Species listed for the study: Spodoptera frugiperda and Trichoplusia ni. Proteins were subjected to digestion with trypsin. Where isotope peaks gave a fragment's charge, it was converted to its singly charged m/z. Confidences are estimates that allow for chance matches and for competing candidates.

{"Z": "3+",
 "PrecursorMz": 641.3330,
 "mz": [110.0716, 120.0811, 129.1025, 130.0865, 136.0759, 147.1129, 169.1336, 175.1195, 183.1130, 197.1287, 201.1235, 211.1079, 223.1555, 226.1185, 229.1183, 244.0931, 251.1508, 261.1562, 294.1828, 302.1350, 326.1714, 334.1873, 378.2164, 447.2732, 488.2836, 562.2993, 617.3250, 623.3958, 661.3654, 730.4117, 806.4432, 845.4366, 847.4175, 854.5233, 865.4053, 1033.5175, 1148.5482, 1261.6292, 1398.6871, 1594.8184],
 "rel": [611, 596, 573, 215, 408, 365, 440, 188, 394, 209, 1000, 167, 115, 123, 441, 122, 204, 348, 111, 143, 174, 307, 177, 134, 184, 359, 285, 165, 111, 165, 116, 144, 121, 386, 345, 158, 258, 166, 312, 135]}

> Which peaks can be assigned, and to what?
y1 (147.1129), y2 (261.1562), y4 (488.2836), y5 (617.3250), y6 (730.4117), y7 (845.4366), y9 (1033.5175), y10 (1148.5482), y11 (1261.6292), y12 (1398.6871), y14 (1594.8184), b2 (229.1183), b6 (661.3654), y1-H2O (129.1025), y1-NH3 (130.0865), b2-H2O (211.1079), a2 (201.1235), int. VP-CO (169.1336), int. VP (197.1287), int. HL-CO (223.1555), int. EN (244.0931), int. HL (251.1508), int. PVH (334.1873), int. PVHL (447.2732), int. PVHLN[+0.9840] (562.2993), Imm-H (110.0716)

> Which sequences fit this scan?
EVVPVHLN[+0.9840]STDIENLNK, 0.99

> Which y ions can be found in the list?
y1, y2, y4, y5, y6, y7, y9, y10, y11, y12 and y14.

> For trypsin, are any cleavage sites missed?
Missed sites: 0.